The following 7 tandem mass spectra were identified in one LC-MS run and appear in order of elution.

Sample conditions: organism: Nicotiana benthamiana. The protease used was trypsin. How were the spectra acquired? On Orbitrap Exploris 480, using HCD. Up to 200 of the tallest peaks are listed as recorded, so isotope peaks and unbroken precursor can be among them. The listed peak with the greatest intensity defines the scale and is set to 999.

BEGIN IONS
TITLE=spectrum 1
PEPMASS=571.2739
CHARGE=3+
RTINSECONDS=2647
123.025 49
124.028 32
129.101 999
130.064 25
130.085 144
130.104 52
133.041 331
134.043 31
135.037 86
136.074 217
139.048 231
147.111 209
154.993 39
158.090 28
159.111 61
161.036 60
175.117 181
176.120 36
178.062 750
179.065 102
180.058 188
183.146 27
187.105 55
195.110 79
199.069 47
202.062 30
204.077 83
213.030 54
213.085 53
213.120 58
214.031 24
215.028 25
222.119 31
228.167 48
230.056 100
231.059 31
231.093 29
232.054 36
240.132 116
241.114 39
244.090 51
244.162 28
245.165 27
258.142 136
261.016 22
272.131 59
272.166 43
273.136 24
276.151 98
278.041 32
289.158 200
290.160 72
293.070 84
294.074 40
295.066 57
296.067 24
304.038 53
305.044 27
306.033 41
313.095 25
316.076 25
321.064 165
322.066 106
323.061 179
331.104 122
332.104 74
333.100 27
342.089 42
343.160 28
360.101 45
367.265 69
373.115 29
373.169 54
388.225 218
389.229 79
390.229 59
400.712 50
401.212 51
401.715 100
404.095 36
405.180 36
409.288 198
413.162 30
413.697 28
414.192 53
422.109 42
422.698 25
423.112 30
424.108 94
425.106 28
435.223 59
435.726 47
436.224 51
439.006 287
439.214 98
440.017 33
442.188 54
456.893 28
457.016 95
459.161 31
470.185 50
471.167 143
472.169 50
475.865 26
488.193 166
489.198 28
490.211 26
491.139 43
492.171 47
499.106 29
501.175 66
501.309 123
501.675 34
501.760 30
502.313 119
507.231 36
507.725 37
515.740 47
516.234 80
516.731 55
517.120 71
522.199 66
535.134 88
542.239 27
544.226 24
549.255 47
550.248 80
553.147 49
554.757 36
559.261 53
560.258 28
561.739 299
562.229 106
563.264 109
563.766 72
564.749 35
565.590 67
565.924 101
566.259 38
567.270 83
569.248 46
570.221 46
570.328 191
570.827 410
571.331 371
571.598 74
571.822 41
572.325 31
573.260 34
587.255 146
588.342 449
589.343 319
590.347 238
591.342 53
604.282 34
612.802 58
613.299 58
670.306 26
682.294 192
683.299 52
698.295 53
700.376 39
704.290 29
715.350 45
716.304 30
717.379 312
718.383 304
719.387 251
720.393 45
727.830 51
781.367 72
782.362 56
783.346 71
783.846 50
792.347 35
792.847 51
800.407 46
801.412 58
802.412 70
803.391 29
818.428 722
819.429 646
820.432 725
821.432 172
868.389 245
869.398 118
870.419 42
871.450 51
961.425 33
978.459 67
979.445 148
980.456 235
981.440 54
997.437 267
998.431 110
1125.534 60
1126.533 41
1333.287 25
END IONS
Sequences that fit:
1. KEDDVKESVDQYEK - 99%
Elemental formula: C72H114N18O30
Bonds covered: 13 of 13
Order not shown by the fragments: none
Peak assignments:
129.101  y1-H2O
130.064  y2-NH3^2
130.085  y1-NH3
130.104  y1-H2O iso1
136.074  imm(Y)
147.111  y1
240.132  b2-H2O
241.114  b2-NH3
258.142  b2
276.151  y2
342.089  internal EDD-H2O
343.160  internal VDQ
360.101  internal EDD
373.169  b3
413.697  b7-H2O^2
414.192  b7-NH3^2
422.698  b7^2
439.214  y3
470.185  b4-H2O
471.167  b4-NH3
472.169  b4-NH3 iso1
488.193  b4
489.198  b4 iso1
490.211  y8-H2O^2
507.231  b9-NH3^2
515.740  b9^2
549.255  y4-H2O
550.248  y4-NH3
554.757  y9-NH3^2
559.261  a5
563.264  y9^2
563.766  y9^2 iso1
564.749  b10-NH3^2
565.590  precursor-NH3^3
565.924  precursor-NH3^3 iso1
566.259  precursor-NH3^3 iso2
567.270  y4
569.248  b5-H2O
573.260  b10^2
587.255  b5
604.282  y10-NH3^2
612.802  y10^2
613.299  y10^2 iso1
670.306  y11^2
682.294  y5
683.299  y5 iso1
715.350  b6
727.830  y12^2
781.367  y6
783.346  b13^2
783.846  b13^2 iso1
792.347  y13^2
792.847  y13^2 iso1
868.389  y7
869.398  y7 iso1
997.437  y8
1125.534  y9
1126.533  y9 iso1

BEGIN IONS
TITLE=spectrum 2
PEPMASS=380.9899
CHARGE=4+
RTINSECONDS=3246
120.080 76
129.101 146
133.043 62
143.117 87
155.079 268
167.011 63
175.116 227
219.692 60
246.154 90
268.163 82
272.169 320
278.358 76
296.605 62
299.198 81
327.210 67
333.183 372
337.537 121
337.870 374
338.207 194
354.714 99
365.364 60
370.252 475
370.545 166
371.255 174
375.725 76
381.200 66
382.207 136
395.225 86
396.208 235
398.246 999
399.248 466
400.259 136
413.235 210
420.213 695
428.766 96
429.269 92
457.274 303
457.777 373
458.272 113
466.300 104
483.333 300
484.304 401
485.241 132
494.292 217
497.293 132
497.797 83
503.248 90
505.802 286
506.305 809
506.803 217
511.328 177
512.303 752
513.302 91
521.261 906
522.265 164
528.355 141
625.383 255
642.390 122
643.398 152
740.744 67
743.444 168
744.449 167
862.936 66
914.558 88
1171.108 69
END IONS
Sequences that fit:
1. RLGALPGLTNKKPR - 99%
Elemental formula: C67H121N23O17
Bonds covered: 11 of 13
Order not shown by the fragments: R1-G3
Peak assignments:
175.116  y1
268.163  internal LPG
272.169  y2
327.210  b3
337.537  y9^3
370.252  a4
371.255  a4 iso1
398.246  b4
399.248  b4 iso1
400.259  y3
428.766  y7^2
429.269  y7^2 iso1
457.274  y8^2
483.333  a5
497.293  b10^2
497.797  b10^2 iso1
505.802  y9^2
511.328  b5
528.355  y4
625.383  b12^2
642.390  y5
743.444  y6

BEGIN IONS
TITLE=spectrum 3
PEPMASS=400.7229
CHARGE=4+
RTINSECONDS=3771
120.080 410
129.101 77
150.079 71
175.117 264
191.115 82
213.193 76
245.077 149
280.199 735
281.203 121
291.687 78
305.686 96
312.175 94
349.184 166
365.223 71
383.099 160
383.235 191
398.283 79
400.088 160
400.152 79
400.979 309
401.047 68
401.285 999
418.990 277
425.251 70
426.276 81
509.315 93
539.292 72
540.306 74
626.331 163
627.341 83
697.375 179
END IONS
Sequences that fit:
1. GRVITTQFASNIHR - 90%
Elemental formula: C69H114N24O20
Bonds covered: 7 of 13
Order not shown by the fragments: G1-I4, T5-F8
Peak assignments:
120.080  imm(F)
175.117  y1
305.686  b6-H2O^2
312.175  y2
349.184  y6^2
398.283  a4
425.251  y3
426.276  b4
509.315  b5-H2O
539.292  y4
626.331  y5
697.375  y6

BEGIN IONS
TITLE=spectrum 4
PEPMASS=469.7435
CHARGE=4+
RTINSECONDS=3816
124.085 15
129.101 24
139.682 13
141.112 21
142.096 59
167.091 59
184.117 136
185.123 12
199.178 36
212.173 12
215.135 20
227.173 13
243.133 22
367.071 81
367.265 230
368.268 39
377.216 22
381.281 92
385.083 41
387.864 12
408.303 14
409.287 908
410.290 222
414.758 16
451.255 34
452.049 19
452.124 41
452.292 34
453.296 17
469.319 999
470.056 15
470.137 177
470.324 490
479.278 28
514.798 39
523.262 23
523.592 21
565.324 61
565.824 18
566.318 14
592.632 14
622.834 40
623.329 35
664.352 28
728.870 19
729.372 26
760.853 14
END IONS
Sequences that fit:
1. ILEEM[Oxidation]DTAEKALQRGR - 90%
Elemental formula: C77H134N24O28S
Bonds covered: 6 of 15
Order not shown by the fragments: E3-M5, K10-R16
Peak assignments:
199.178  a2
227.173  b2
377.216  y10^3
414.758  y7^2
479.278  y8^2
514.798  y9^2
565.324  y10^2
565.824  y10^2 iso1
622.834  y11^2

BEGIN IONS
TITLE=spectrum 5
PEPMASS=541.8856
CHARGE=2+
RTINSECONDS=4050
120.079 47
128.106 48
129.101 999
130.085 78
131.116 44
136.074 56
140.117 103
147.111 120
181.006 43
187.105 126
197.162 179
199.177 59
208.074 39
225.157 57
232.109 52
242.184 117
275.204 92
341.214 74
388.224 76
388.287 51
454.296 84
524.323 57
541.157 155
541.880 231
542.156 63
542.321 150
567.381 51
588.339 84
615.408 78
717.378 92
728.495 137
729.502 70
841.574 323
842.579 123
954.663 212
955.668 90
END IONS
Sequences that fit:
1. KLLLVQLKK - 99%
Elemental formula: C52H99N13O11
Bonds covered: 7 of 8
Order not shown by the fragments: V5-Q6
Peak assignments:
129.101  y1-H2O
130.085  y1-NH3
147.111  y1
225.157  b2-NH3
242.184  b2
275.204  y2
341.214  internal LVQ
388.287  y3
454.296  internal LLVQ
541.880  precursor^2
615.408  y5
728.495  y6
729.502  y6 iso1
841.574  y7
842.579  y7 iso1
954.663  y8
955.668  y8 iso1

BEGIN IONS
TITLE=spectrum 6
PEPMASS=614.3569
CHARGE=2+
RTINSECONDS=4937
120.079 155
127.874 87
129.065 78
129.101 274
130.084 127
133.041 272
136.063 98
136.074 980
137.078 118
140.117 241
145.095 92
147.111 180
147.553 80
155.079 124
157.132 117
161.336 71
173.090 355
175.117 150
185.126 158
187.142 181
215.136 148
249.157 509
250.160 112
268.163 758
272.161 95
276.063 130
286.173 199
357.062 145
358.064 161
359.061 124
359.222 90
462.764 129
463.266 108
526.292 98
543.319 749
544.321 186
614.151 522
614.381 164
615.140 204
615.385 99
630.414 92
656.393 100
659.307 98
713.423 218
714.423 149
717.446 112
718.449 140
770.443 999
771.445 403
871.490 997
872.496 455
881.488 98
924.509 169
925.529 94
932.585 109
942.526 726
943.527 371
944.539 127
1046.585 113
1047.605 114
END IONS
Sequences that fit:
1. ATIATGGLPLTGR - 99%
Elemental formula: C53H94N16O17
Bonds covered: 7 of 12
Order not shown by the fragments: A1-T2, G7-L8, P9-G12
Peak assignments:
145.095  a2
155.079  b2-H2O
157.132  internal IA-CO
173.090  b2
175.117  y1
185.126  internal IA
187.142  internal TI-CO
215.136  internal TI
268.163  b3-H2O
286.173  b3
462.764  y10-H2O^2
463.266  y10-H2O^2 iso1
526.292  y5-NH3
543.319  y5
544.321  y5 iso1
713.423  y7
714.423  y7 iso1
770.443  y8
771.445  y8 iso1
871.490  y9
872.496  y9 iso1
924.509  y10-H2O
942.526  y10
943.527  y10 iso1

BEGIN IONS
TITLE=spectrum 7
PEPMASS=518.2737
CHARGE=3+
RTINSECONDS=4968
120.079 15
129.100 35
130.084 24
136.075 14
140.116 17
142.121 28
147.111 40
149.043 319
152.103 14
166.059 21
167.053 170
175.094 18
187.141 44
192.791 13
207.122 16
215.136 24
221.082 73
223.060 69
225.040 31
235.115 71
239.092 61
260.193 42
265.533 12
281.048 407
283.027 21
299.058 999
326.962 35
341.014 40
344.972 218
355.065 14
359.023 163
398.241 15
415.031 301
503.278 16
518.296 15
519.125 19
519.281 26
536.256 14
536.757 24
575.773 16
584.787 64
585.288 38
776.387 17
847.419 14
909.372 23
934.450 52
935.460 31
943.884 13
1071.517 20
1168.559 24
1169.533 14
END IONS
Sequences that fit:
1. ITGLPHSASWQDLK - 90%
Elemental formula: C70H109N19O21
Bonds covered: 9 of 13
Order not shown by the fragments: I1-T2, G3-L4, S9-W10, Q11-D12
Peak assignments:
129.100  y1-H2O
130.084  y1-NH3
147.111  y1
187.141  a2
215.136  b2
260.193  y2
503.278  y4
536.256  y9^2
575.773  y10-H2O^2
584.787  y10^2
585.288  y10^2 iso1
776.387  y6
847.419  y7
934.450  y8
935.460  y8 iso1
1071.517  y9
1168.559  y10